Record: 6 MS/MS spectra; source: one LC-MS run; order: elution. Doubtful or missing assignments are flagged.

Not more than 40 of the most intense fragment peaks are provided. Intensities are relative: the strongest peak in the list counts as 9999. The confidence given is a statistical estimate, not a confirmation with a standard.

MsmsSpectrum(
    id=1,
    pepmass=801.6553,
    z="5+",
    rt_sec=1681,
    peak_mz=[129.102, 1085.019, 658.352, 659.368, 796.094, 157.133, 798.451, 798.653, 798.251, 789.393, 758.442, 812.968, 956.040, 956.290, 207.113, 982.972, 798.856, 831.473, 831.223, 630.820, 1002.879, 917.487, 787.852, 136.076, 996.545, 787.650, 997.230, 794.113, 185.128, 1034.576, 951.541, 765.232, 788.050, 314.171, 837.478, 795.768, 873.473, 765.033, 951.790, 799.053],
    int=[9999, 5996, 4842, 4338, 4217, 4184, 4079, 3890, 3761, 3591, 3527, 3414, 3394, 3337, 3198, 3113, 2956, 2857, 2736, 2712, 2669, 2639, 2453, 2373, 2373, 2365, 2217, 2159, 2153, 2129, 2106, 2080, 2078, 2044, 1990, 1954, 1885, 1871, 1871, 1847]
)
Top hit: no confident match

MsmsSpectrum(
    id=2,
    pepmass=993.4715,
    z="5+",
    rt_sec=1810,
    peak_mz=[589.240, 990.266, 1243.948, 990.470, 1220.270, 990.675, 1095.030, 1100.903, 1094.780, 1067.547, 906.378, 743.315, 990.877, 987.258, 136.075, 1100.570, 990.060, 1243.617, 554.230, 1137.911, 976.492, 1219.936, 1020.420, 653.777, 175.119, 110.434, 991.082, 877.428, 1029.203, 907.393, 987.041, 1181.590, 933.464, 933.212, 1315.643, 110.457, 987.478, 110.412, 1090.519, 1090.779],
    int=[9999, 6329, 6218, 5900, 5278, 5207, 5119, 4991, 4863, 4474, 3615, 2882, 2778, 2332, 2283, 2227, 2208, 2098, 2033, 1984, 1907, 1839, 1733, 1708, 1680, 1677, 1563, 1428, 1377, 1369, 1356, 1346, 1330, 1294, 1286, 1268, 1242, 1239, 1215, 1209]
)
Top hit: unknown

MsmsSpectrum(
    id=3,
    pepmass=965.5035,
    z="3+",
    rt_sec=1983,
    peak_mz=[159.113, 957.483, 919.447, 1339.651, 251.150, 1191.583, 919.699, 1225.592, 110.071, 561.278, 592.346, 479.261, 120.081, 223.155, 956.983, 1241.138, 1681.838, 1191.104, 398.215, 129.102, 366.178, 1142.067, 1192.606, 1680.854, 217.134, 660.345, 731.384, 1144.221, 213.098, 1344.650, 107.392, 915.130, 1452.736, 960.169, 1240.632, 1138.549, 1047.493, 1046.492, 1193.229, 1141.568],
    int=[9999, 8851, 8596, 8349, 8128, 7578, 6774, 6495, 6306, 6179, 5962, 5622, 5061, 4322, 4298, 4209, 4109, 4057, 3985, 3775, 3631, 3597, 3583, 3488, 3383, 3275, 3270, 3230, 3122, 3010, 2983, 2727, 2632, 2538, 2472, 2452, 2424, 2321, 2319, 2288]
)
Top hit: unknown
A peptide near this m/z would explain some peaks: SVPFGDELKAQPQGGGVTLREADGGVVFDAEAVYGKGH (4+), giving 213.098 is y2, 398.215 is y4, 561.278 is y5, 660.345 is y6, 731.384 is y7, 1046.492 is y10

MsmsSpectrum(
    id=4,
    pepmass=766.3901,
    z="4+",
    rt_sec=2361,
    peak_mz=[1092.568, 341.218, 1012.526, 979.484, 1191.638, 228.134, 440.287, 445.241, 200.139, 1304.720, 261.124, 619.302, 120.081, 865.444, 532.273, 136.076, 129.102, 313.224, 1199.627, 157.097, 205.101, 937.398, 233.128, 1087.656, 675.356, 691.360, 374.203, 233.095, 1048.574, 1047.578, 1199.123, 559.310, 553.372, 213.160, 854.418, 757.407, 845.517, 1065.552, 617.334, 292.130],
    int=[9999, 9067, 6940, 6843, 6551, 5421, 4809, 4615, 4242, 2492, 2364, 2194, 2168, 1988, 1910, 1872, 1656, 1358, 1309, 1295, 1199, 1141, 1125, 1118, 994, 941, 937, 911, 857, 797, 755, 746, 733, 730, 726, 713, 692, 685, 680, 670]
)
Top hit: not identified
A peptide near this m/z would explain some peaks: NLLVINVFSSPGSGK (2+), giving 228.134 is b2, 341.218 is b3, 440.287 is b4, 445.241 is y5, 532.273 is y6, 553.372 is b5, 619.302 is y7, 865.444 is y9, 979.484 is y10, 1092.568 is y11, 1191.638 is y12, 1304.720 is y13

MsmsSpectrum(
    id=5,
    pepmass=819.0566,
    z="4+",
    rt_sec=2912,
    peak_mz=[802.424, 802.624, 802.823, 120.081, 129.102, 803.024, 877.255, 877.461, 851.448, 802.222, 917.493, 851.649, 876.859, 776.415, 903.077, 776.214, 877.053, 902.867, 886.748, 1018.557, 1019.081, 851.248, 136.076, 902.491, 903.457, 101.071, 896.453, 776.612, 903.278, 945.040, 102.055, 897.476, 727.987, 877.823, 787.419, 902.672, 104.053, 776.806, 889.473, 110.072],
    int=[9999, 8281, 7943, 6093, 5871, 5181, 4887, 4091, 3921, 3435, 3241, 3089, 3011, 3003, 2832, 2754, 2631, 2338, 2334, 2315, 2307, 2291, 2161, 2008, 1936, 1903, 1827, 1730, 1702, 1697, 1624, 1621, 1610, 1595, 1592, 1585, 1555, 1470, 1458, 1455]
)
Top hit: none found

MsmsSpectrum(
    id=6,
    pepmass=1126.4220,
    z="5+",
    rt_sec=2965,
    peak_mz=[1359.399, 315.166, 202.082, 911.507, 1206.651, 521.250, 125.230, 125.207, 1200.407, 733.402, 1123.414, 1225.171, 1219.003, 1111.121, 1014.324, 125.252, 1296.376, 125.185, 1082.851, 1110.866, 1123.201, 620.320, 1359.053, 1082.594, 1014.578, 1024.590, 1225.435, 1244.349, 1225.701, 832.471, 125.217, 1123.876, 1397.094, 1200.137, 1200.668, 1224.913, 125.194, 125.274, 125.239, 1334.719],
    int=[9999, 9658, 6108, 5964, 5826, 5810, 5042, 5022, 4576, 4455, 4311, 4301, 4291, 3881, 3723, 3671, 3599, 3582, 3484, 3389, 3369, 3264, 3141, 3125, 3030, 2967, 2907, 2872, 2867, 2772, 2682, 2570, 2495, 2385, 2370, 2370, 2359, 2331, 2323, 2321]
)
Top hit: unidentified

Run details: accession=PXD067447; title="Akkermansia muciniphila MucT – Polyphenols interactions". Origin (species): Akkermansia muciniphila ATCC BAA-835. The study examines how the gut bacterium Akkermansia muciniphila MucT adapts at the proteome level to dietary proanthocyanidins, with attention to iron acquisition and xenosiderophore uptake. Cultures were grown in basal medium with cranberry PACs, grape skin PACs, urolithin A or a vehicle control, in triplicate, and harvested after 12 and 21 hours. enzyme=trypsin. Instrument and fragmentation method: Orbitrap Exploris 480, HCD.